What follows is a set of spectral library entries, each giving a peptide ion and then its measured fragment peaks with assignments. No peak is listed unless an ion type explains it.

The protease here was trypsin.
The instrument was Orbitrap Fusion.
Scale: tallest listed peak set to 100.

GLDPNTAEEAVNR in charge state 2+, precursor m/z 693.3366
143.12	18	a2
171.11	14	b2
175.12	4	y1
184.11	3	int PN-CO
185.09	2	int DP-CO
212.10	16	int PN
213.09	2	int DP
286.14	18	b3
289.16	10	y2
295.14	3	int PNT-H2O
313.15	9	int PNT
327.13	3	int DPN
384.19	3	int PNTA
388.23	7	y3
428.18	4	int DPNT
459.27	12	y4
493.24	3	y9-H2O++
513.23	2	int PNTAE
541.76	29	y10-H2O++
542.26	33	y10-NH3++
550.77	100	y10++
588.31	17	y5
598.28	5	b6
599.28	6	y11-H2O++
599.77	13	y11-NH3++
608.28	13	y11++
642.27	2	int PNTAEE
669.32	3	b7
684.33	5	prec-H2O++
684.83	6	prec-H2O++ isotope
717.35	34	y6
788.39	37	y7
871.43	3	y8-H2O
889.44	31	y8
985.47	2	y9-H2O
986.45	4	y9-NH3
1003.48	15	y9
1082.52	2	y10-H2O
1100.53	32	y10
1215.56	7	y11
Posterior probability: 99%

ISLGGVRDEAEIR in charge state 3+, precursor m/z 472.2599
158.09	1	y1-NH3
173.13	12	a2
175.12	5	y1
183.11	3	b2-H2O
201.12	7	b2
228.13	7	int LGG
271.18	1	y2-NH3
288.20	17	y2
296.20	2	b3-H2O
488.28	2	y4
522.77	5	y9++
542.77	2	y10-NH3++
551.29	34	y10++
599.32	2	y5-H2O
607.83	56	y11++
617.32	3	y5
642.34	6	y12-H2O++
651.34	100	y12++
732.36	2	y6
1084.53	1	y10-NH3
1127.56	1	b11
Posterior probability: 99%

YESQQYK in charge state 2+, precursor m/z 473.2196
101.07	3	imm(Q)
102.05	2	imm(E)
129.10	3	y1-H2O
130.09	2	y1-NH3
136.08	100	imm(Y)
147.11	5	y1
216.10	5	int SQ
257.12	2	int QQ
264.13	1	int QY-CO
265.12	61	a2
292.13	1	int QY
293.11	21	b2
310.18	11	y2
344.16	10	int SQQ
380.14	1	b3
420.22	5	y3-H2O
421.21	6	y3-NH3
438.23	7	y3
464.21	2	prec-H2O++
490.19	1	b4-H2O
507.22	4	int SQQY
548.28	1	y4-H2O
549.27	4	y4-NH3
566.29	3	y4
635.31	1	y5-H2O
636.29	3	y5-NH3
653.32	70	y5
764.36	9	y6-H2O
782.37	23	y6
Posterior probability: 99%

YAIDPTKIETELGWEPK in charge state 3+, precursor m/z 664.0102
159.09	3	imm(W)
199.11	4	int PT
201.12	5	int ID-CO
207.11	69	a2
226.15	8	y2-H2O
229.12	8	int ID
231.10	3	int ET
235.11	66	b2
244.17	51	y2
300.16	4	int AID
314.14	3	int DPT
327.20	14	int PTK
348.19	6	b3
355.20	12	y3-H2O
373.21	5	y3
440.29	9	int PTKI
442.23	4	int DPTK
463.22	12	b4
486.23	3	int ELGW
559.29	9	y4
569.33	6	int PTKIE
616.31	39	y5
670.37	4	int PTKIET
715.88	6	y12++
716.37	4	b13++
729.39	26	y6
755.40	15	y13-H2O++
764.41	100	y13++
789.41	3	b7
812.92	7	y14-H2O++
813.41	8	y14-H2O++ isotope
821.92	41	y14++
858.44	14	y7
869.45	5	y15-H2O++
878.46	43	y15++
902.49	4	b8
913.98	26	y16++
959.48	25	y8
1031.54	6	b9
1070.52	6	y9-H2O
1088.52	31	y9
1183.60	3	y10-H2O
1201.61	30	y10
1261.63	5	b11
1262.63	7	b11 isotope
1329.70	6	y11
Posterior probability: 99%

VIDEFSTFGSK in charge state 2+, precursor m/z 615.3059
120.08	2	imm(F)
129.10	4	y1-H2O
130.09	1	y1-NH3
147.11	2	y1
185.16	86	a2
201.12	2	int ID-CO
207.11	2	int FS-CO
213.16	22	b2
217.08	2	int DE-CO
229.12	4	int ID
234.14	2	y2
235.11	2	int FS
245.08	6	int DE
291.17	6	y3
328.19	9	b3
358.16	2	int IDE
392.15	3	int DEF
429.23	1	a4
438.23	8	y4
457.23	2	b4
539.28	6	y5
626.31	16	y6
755.37	1	y7-H2O
773.38	24	y7
884.41	3	y8-H2O
902.42	15	y8
999.44	6	y9-H2O
1017.45	100	y9
1130.53	9	y10
Posterior probability: 99%